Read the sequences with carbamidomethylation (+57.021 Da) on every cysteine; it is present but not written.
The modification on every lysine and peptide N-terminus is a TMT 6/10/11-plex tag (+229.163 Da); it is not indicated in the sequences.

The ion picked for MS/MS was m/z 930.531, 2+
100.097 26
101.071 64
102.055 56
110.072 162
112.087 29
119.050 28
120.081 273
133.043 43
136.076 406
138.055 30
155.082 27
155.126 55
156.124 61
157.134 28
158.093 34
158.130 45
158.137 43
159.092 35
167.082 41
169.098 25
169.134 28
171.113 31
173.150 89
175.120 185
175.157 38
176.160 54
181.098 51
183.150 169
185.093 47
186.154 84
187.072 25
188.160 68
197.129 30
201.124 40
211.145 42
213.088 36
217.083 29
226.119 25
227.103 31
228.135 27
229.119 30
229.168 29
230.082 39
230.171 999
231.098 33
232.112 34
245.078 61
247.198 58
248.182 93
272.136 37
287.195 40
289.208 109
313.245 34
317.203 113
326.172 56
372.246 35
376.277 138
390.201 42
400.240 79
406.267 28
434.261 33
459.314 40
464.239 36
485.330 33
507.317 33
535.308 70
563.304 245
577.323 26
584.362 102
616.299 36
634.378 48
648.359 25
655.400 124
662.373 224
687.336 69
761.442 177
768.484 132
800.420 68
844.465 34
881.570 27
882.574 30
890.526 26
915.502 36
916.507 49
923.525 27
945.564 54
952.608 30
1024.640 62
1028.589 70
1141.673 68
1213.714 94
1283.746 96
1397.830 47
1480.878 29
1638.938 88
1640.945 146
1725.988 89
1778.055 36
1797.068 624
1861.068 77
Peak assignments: 175.120 (y1); 844.465 (y8); 915.502 (y9); 1028.589 (y10); 1141.673 (y11); 1283.746 (y13); 317.203 (b1); 464.239 (b2); 577.323 (b3); 648.359 (b4); 945.564 (b7); 158.093 (y1-NH3); 272.136 (y2-NH3); 400.240 (b2-CH4SO); 584.362 (b4-CH4SO); 655.400 (b5-CH4SO); 768.484 (b6-CH4SO); 881.570 (b7-CH4SO); 952.608 (b8-CH4SO); 289.208 (a1); 101.071 (imm Q); 112.087 (imm R-NH3); 230.171 (cleaved tag)
Sequences that fit: {"SM[+15.9949]LAALIAAQATALNR": 0.90}
Modifications: oxidation on M2 | Calculated monoisotopic mass: 1859.0502 Da | Matched intensity: 31% | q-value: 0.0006 | Neutral mass: 1859.047 Da

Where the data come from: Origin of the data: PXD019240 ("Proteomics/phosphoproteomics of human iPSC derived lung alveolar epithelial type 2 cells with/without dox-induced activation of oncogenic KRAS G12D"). Source species: Homo sapiens. The sample: strain: iPSC line with NKX2-1 GFP and SFTPC tdTomato reporters; material: iPSC-derived alveolar epithelial type 2 cells; genotype: doxycycline-inducible KRAS G12D in AAVS1; extract: whole proteome; tmt mix: doxycycline vs vehicle. Digestion of the proteins employed trypsin. Acquisition was done on Q Exactive HF-X. The peak lists were processed by MaxQuant, which moves fragments of known charge to their 1+ m/z.